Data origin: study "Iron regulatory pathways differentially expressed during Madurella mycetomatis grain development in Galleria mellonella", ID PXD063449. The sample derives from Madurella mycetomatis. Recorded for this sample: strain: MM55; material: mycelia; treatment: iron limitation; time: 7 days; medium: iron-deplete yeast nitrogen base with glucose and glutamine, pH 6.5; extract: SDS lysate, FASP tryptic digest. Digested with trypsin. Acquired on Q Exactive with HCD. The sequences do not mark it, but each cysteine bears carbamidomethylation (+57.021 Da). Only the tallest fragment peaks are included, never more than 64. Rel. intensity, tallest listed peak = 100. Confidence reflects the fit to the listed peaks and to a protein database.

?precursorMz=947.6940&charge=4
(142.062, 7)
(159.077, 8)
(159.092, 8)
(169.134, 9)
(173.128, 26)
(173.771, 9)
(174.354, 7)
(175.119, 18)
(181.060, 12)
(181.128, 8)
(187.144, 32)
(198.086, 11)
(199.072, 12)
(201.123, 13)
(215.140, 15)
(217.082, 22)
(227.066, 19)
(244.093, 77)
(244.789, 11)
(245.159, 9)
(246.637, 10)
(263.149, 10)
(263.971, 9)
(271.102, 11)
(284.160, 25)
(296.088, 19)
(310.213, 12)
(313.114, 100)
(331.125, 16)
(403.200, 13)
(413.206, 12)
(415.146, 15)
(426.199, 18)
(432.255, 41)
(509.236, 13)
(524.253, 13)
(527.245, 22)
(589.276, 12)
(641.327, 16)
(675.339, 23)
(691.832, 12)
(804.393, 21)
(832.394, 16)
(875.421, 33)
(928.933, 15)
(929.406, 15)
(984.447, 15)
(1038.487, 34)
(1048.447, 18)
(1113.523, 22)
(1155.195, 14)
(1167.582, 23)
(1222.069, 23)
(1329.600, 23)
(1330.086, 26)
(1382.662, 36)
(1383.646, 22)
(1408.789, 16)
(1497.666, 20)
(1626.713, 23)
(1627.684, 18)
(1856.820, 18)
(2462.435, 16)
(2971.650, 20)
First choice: DQSITIASGSGLSESEIQQMVEDSEKYAEQDKER - 90%
Modifications: none
Theoretical neutral mass: 3786.7378 Da
Precursor error: +2.4 ppm
Share of listed intensity explained: 62%
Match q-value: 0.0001
Source protein: Iron-sulfur cluster biogenesis chaperone, mitochondrial (MMYC01_204400, A0A175WA11)
Organism: Madurella mycetomatis
Residues whose order the peaks leave open: D1-Q2, I4-L12, S13-E16, I17-Q19, M20-V21, S24-K26, Q30-D31, K32-E33
Matched peaks: 313.114 b3-H2O, 244.093 b2, 432.255 y3, 1382.662 y11, 1038.487 y8, 875.421 y7, 187.144 internal IT-CO, 173.128 internal SI-CO, 1626.713 y13, 675.339 y5, 1329.600 y22++, 527.245 b5-H2O, 217.082 internal SE, 1113.523 y18++, 804.393 y6, 1497.666 y12, 227.066 b2-NH3, 1048.447 y17-NH3++, 1856.820 y15, 426.199 b4-H2O, 175.119 y1, 331.125 b3, 641.327 b6-NH3, 928.933 y15++, 215.140 internal IT, 984.447 y16-NH3++, 201.123 internal SI, 691.832 y11++, 199.072 internal SE-H2O, 159.077 internal AS